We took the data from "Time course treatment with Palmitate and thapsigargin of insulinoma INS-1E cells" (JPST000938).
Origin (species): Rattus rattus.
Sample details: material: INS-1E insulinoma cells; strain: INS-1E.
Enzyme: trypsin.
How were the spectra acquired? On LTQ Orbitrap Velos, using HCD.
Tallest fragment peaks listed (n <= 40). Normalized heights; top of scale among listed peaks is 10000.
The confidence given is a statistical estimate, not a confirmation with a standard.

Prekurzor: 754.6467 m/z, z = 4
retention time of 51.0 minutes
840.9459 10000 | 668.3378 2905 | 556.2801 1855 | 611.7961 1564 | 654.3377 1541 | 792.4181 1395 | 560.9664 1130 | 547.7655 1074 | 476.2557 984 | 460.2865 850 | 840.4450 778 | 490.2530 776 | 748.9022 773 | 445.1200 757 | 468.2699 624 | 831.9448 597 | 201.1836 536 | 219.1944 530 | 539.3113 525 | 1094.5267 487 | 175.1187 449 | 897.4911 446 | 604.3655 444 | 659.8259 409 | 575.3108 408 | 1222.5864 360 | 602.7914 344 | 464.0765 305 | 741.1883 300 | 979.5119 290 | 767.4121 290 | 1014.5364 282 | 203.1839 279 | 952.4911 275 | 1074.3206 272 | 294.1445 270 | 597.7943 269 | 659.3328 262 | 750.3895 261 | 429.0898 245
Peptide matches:
#1 (itraq8)-YADLT(-h2o)EDQLPSC(cam)ESLK(itraq8)DTIAR, toss-up
#2 (itraq8)-YADLTE(-h2o)DQLPSC(cam)ESLK(itraq8)DTIAR, long shot
#3 (itraq8)-YADLTED(-h2o)QLPSC(cam)ESLK(itraq8)DTIAR, long shot
What each peak is under the best match: y1 175.12, y4 460.29, y5 575.31, y8++ 604.37, y10++ 748.90, y11++ 792.42, y12++ 840.95, y12+++ 560.97, y13++ 897.49, y17+++ 750.39, b1 468.27, b2 539.31, b3 654.34, b7 1094.53, b8 1222.59, y12-H2O++ 831.94